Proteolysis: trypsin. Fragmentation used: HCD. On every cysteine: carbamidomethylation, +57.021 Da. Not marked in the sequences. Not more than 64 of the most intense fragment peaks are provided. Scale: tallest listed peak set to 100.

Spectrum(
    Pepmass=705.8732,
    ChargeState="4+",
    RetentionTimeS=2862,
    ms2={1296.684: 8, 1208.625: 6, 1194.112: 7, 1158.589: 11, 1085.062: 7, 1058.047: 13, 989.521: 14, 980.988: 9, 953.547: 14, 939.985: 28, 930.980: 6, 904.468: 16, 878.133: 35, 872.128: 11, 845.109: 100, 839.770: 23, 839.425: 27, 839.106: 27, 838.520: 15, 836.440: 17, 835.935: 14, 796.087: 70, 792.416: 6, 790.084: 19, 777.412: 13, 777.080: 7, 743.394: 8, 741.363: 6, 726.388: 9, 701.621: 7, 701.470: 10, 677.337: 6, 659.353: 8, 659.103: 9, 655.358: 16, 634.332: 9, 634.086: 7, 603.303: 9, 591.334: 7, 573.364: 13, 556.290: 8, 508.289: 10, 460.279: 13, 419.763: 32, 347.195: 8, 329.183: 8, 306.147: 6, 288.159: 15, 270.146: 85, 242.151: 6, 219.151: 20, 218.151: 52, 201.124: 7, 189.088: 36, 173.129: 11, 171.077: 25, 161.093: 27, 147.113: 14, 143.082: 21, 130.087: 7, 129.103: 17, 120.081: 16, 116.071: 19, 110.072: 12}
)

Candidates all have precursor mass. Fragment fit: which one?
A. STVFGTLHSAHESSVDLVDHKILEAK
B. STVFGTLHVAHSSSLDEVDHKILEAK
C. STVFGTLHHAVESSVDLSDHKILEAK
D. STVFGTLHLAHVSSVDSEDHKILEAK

STVFGTLHVAHSSSLDEVDHKILEAK, listed as B. Matched ions (b and y): 17 for A, 23 for B, 18 for C and 17 for D.

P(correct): 0.99
Assigned peaks: [(845.109, "y23 3+"), (270.146, "b3-H2O"), (796.087, "y22 3+"), (218.151, "y2"), (189.088, "b2"), (878.133, "y24 3+"), (419.763, "y7 2+"), (939.985, "y17 2+"), (161.093, "a2"), (171.077, "b2-H2O"), (836.440, "y15 2+ isotope"), (129.103, "y1-H2O"), (120.081, "imm F"), (904.468, "y16 2+"), (288.159, "b3"), (838.520, "y7"), (953.547, "y8"), (147.113, "y1"), (835.935, "y15 2+"), (989.521, "y18 2+"), (1058.047, "y19 2+"), (573.364, "y5"), (460.279, "y4"), (777.412, "y21 3+ isotope"), (110.072, "imm H"), (634.332, "y23 4+ isotope"), (743.394, "y20 3+"), (347.195, "y3"), (1296.684, "y11"), (329.183, "y3-H2O"), (591.334, "y10 2+"), (201.124, "y2-NH3"), (130.087, "y1-NH3"), (701.621, "precursor-NH3 4+"), (634.086, "y23 4+"), (777.080, "y21 3+"), (792.416, "y14 2+"), (930.980, "y17-H2O 2+"), (306.147, "int FGT")]